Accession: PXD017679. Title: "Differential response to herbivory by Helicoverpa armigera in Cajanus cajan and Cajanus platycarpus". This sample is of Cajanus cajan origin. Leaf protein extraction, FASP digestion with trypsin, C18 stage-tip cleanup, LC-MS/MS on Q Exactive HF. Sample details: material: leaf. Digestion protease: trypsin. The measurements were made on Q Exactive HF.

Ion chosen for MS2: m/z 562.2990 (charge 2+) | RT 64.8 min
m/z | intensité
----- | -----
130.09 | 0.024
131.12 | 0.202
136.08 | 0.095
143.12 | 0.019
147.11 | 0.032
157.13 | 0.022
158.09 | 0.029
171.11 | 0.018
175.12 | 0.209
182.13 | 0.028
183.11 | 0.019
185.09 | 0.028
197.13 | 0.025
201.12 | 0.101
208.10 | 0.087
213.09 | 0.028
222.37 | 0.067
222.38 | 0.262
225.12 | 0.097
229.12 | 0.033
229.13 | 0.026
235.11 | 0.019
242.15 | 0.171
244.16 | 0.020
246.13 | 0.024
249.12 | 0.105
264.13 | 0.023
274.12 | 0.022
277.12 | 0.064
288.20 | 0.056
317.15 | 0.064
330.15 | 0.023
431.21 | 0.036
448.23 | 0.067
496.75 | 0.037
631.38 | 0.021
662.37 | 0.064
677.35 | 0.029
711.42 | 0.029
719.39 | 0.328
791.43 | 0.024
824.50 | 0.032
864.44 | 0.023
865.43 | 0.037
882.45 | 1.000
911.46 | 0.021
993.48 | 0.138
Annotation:
175.12  y1
288.20  y2
448.23  y3
662.37  y5
719.39  y6
882.45  y7
242.15  b2
158.09  y1-NH3
431.21  y3-NH3
864.44  y7-H2O
865.43  y7-NH3
993.48  y8-NH3
496.75  y8-H2O(2+)
225.12  b2-NH3
246.13  int. LC(cam)-CO
274.12  int. LC(cam)
136.08  immonium Y
Candidate: IQYGTLC(cam)IR - moderate, 80%; LQYGTLC(cam)IR - very weak, 15%
Leucine and isoleucine cannot be told apart here.
Observed mass: 1122.583 Da